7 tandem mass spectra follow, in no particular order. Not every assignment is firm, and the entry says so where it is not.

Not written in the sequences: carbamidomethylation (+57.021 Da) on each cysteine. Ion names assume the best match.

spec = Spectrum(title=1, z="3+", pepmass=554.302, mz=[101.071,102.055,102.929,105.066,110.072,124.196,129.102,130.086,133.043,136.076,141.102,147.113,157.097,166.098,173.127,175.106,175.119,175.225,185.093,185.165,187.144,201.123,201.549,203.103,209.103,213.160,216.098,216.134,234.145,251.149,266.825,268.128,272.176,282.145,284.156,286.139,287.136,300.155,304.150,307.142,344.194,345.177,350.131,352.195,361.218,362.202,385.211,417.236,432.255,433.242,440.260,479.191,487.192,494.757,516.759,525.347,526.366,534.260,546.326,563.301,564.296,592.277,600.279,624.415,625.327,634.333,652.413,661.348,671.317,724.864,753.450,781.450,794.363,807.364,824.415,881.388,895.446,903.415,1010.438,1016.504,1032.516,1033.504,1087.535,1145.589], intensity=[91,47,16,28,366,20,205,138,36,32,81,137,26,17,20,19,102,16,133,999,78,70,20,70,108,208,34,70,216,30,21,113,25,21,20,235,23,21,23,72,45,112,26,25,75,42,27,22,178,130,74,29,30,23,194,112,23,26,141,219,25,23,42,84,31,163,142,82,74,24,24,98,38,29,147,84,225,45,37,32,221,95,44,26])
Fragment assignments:
* 147.113 = y1
* 234.145 = y2
* 362.202 = y3
* 433.242 = y4
* 546.326 = y5
* 661.348 = y6
* 824.415 = y7
* 895.446 = y8
* 1032.516 = y9
* 516.759 = y9(2+)
* 1145.589 = y10
* 724.864 = y13(2+)
* 213.160 = b2
* 129.102 = y1-H2O
* 130.086 = y1-NH3
* 216.134 = y2-H2O
* 344.194 = y3-H2O
* 345.177 = y3-NH3
* 564.296 = y10-H2O(2+)
* 185.165 = a2
* 173.127 = int(VT-CO)
* 175.106 = int(TT-CO)
* 185.093 = int(TT-H2O)
* 201.123 = int(VT)
* 203.103 = int(TT)
* 209.103 = int(HA)
* 216.098 = int(QS)
* 251.149 = int(IH)
* 286.139 = int(TTT-H2O)
* 287.136 = int(AQS)
* 300.155 = int(DLA)
* 304.150 = int(TTT)
* 352.195 = int(TIH)
* 417.236 = int(TTTI)
* 487.192 = int(HAYD)
* 101.071 = imm Q
* 110.072 = imm H
* 136.076 = imm Y
Top candidate: LVTTTIHAYDLAQSK
Confidence: very high, 99%
Alternatives: -
Bond coverage: 11 of 14
Stretches of unproven order: L1-V2

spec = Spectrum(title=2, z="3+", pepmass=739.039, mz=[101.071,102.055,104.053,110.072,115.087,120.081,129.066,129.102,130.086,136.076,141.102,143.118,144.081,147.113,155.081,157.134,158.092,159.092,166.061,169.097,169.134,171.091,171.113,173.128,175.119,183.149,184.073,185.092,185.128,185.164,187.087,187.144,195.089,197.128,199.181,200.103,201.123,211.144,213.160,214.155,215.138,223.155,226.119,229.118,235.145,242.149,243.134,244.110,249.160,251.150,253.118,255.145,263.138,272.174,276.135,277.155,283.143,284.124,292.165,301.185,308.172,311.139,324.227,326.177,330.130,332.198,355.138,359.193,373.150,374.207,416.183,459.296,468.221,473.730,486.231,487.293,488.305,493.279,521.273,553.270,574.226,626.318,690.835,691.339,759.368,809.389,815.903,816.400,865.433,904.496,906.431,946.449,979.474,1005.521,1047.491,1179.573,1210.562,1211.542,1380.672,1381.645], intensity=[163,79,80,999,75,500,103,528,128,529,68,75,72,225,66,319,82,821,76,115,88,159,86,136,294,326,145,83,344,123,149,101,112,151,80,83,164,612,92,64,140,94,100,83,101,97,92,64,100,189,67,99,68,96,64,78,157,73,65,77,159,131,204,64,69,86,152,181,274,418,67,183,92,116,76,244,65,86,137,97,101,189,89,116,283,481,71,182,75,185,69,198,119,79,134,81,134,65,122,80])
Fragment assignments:
* 175.119 = y1
* 553.270 = y5
* 809.389 = y8
* 946.449 = y9
* 473.730 = y9(2+)
* 1047.491 = y10
* 1210.562 = y11
* 1380.672 = y13
* 690.835 = y13(2+)
* 759.368 = y14(2+)
* 815.903 = y15(2+)
* 865.433 = y16(2+)
* 373.150 = b3
* 486.231 = b4
* 158.092 = y1-NH3
* 355.138 = b3-H2O
* 468.221 = b4-H2O
* 626.318 = b11-H2O(2+)
* 102.055 = a1
* 308.172 = int(LHG)
* 101.071 = imm Q
* 110.072 = imm H
* 136.076 = imm Y
* 159.092 = imm W
* 691.339 = y13(2+)+i
Top candidate: EGWLVLHGLYTHAGQSYGAR
Confidence: very high, 99%
Alternatives: -
Bond coverage: 11 of 19
Stretches of unproven order: E1-W3, G8-L9, A13-Q15, S16-A19

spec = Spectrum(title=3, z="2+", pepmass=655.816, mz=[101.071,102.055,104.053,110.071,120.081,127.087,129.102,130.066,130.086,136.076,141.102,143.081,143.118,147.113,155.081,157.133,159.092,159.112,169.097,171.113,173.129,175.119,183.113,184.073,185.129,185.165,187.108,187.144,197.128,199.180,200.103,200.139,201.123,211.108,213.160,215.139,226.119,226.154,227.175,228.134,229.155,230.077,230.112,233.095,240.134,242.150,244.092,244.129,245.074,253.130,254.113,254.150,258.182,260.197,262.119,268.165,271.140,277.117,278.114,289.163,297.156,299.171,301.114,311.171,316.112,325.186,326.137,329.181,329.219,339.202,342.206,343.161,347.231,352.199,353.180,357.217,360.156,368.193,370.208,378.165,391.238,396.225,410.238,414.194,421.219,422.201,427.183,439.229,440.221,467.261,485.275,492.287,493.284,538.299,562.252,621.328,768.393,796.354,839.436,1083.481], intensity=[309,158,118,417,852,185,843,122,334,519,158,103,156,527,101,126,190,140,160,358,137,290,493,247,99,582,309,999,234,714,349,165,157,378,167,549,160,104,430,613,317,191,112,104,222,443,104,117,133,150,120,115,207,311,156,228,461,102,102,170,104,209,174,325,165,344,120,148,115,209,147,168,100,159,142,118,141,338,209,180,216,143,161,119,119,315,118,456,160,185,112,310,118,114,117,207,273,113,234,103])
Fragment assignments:
* 147.113 = y1
* 260.197 = y2
* 391.238 = y3
* 492.287 = y4
* 621.328 = y5
* 311.171 = y5(2+)
* 768.393 = y6
* 839.436 = y7
* 228.134 = b2
* 343.161 = b3
* 129.102 = y1-H2O
* 130.086 = y1-NH3
* 211.108 = b2-NH3
* 326.137 = b3-NH3
* 200.139 = a2
* 316.112 = int(DEA)
* 360.156 = int(FET-H2O)
* 378.165 = int(FET)
* 102.055 = imm E
* 104.053 = imm M
* 120.081 = imm F
Top candidate: LNDEAFETMLK
Confidence: very high, 99%
Alternatives: -
Bond coverage: 9 of 10
Stretches of unproven order: L1-N2

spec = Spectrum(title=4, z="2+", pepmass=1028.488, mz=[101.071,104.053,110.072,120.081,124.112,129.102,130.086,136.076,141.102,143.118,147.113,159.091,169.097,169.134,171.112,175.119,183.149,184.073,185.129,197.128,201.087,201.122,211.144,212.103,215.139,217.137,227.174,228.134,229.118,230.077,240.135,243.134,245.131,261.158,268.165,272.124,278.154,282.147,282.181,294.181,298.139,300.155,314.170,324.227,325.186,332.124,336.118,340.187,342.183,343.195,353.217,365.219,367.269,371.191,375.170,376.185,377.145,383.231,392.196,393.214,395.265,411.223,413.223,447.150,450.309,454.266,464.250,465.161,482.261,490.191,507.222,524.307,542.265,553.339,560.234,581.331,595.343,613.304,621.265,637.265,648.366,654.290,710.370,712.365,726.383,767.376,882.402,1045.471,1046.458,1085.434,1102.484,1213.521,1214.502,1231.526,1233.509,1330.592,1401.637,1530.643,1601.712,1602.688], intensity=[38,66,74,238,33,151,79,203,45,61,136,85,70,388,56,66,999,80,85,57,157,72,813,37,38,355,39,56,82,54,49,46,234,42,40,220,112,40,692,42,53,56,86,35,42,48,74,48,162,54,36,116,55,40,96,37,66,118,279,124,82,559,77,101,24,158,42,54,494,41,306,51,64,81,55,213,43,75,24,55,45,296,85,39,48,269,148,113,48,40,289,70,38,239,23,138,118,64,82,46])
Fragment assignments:
* 147.113 = y1
* 278.154 = y2
* 392.196 = y3
* 507.222 = y4
* 654.290 = y5
* 767.376 = y6
* 882.402 = y7
* 1045.471 = y8
* 1102.484 = y9
* 1231.526 = y10
* 1330.592 = y11
* 1401.637 = y12
* 1601.712 = y14
* 245.131 = b2
* 342.183 = b3
* 726.383 = b7
* 129.102 = y1-H2O
* 130.086 = y1-NH3
* 375.170 = y3-NH3
* 490.191 = y4-NH3
* 637.265 = y5-NH3
* 1213.521 = y10-H2O
* 1214.502 = y10-NH3
* 217.137 = a2
* 272.124 = int(AEA)
* 282.181 = int(PLA)
* 300.155 = int(EAV)
* 314.170 = int(LAE)
* 336.118 = int(GYD)
* 371.191 = int(AEAV)
* 376.185 = int(DLF)
* 377.145 = int(FDN)
* 411.223 = int(PLAE)
* 413.223 = int(MPLA)
* 465.161 = int(EGYD)
* 482.261 = int(PLAEA)
* 581.331 = int(PLAEAV)
* 104.053 = imm M
* 120.081 = imm F
* 136.076 = imm Y
Top candidate: IMPLAEAVEGYDLFDNMK
Confidence: very high, 99%
Alternatives: -
Bond coverage: 15 of 17
Stretches of unproven order: I1-M2, A5-E6

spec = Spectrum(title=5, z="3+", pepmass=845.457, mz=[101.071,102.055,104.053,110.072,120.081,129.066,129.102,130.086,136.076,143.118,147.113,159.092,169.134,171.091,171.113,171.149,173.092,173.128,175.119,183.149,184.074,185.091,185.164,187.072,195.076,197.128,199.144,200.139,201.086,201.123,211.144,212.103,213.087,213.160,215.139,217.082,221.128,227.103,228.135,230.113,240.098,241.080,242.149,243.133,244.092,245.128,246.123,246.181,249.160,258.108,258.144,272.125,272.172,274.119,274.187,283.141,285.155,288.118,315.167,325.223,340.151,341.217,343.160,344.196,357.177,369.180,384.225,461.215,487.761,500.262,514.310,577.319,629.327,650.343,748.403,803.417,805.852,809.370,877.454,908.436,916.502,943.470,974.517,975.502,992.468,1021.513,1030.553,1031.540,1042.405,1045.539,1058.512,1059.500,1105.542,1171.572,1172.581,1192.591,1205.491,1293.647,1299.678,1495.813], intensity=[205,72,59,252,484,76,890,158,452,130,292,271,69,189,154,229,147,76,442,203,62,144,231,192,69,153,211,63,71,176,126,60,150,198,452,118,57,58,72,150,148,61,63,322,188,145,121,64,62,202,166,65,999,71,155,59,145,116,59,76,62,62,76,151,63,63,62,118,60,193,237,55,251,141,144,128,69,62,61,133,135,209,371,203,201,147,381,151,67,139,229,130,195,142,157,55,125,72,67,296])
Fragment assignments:
* 175.119 = y1
* 274.187 = y2
* 629.327 = y5
* 315.167 = y5(2+)
* 943.470 = y8
* 1058.512 = y9
* 1171.572 = y10
* 1299.678 = y11
* 650.343 = y11(2+)
* 1495.813 = y13
* 748.403 = y13(2+)
* 258.108 = b2
* 357.177 = b3
* 240.098 = b2-H2O
* 241.080 = b2-NH3
* 340.151 = b3-NH3
* 809.370 = b8-H2O
* 908.436 = b9-H2O
* 1021.513 = b10-H2O
* 101.071 = a1
* 230.113 = a2
* 244.092 = int(GEG)
* 285.155 = int(GVQ)
* 325.223 = int(PVK)
* 341.217 = int(QVL)
* 343.160 = int(VGEG)
* 384.225 = int(GVQV)
* 102.055 = imm E
* 1172.581 = y10+i
Top candidate: QEVGEGVQVLPVKLDVSQPEEVR
Confidence: high, 90%
Alternatives: -
Bond coverage: 10 of 22
Stretches of unproven order: Q1-E2, G4-L10, P11-V12, V16-Q18, P19-E21

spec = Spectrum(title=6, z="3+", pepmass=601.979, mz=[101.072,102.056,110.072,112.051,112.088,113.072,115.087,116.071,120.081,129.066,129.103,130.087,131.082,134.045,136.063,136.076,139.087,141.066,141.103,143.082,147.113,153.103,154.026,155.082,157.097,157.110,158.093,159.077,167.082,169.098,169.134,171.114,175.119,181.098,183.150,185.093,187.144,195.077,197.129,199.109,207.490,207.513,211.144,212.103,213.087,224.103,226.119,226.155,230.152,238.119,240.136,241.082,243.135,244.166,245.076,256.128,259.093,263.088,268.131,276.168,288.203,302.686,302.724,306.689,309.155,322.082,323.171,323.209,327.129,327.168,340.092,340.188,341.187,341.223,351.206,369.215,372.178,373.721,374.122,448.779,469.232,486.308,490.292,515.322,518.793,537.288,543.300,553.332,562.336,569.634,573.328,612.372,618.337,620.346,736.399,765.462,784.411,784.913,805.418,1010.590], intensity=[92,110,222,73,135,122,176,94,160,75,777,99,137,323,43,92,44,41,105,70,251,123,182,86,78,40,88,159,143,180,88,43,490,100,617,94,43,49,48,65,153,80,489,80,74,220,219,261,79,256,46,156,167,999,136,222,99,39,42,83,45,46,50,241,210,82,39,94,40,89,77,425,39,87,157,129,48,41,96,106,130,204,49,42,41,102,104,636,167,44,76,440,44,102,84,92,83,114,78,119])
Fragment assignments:
* 147.113 = y1
* 244.166 = y2
* 515.322 = y5
* 612.372 = y6
* 306.689 = y6(2+)
* 1010.590 = y10
* 159.077 = b2
* 340.092 = b3
* 129.103 = y1-H2O
* 130.087 = y1-NH3
* 226.155 = y2-H2O
* 141.066 = b2-H2O
* 322.082 = b3-H2O
* 131.082 = a2
* 101.072 = imm Q
Top candidate: AST[+79.9663]PQTKPSTLPASIPK
Confidence: moderate, 70%
Alternatives: AS[+79.9663]TPQTKPSTLPASIPK (very low, 10%)
Positional isomers that this scan does not fully resolve.

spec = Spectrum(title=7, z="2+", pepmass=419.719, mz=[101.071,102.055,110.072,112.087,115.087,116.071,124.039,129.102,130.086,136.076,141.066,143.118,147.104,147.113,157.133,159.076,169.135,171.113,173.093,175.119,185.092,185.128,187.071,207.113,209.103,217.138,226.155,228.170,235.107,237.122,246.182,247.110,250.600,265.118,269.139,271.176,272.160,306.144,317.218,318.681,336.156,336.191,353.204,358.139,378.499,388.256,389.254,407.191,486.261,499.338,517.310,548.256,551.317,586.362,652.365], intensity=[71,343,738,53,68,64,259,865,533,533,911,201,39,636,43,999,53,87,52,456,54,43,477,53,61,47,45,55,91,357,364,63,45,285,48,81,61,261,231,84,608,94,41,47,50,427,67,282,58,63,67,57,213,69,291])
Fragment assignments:
* 147.113 = y1
* 246.182 = y2
* 317.218 = y3
* 388.256 = y4
* 551.317 = y5
* 652.365 = y6
* 187.071 = b2
* 129.102 = y1-H2O
* 130.086 = y1-NH3
* 228.170 = y2-H2O
* 159.076 = a2
* 306.144 = int(YAA)
* 336.156 = int(TYA)
* 407.191 = int(TYAA)
* 102.055 = imm E
* 136.076 = imm Y
Top candidate: GETYAAVK
Confidence: very high, 99%
Alternatives: -
Bond coverage: 6 of 7
Stretches of unproven order: G1-E2

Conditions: The sample originates from Neurospora crassa. The study asks how Neurospora crassa changes protein phosphorylation in the first minutes after sensing plant cell wall-related sugars. Sucrose-grown wild-type mycelium was starved briefly, then shifted for 2 min to D-galacturonic acid plus L-rhamnose, D-glucose, D-xylose, cellobiose or glucomannodextrins, or kept for 1 h without carbon, with 4 biological replicates. Global proteome and IMAC-enriched phosphoproteome were measured label-free. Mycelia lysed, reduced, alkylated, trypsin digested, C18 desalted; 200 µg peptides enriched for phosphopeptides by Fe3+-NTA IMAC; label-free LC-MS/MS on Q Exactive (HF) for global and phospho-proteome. Proteins were proteolysed with trypsin.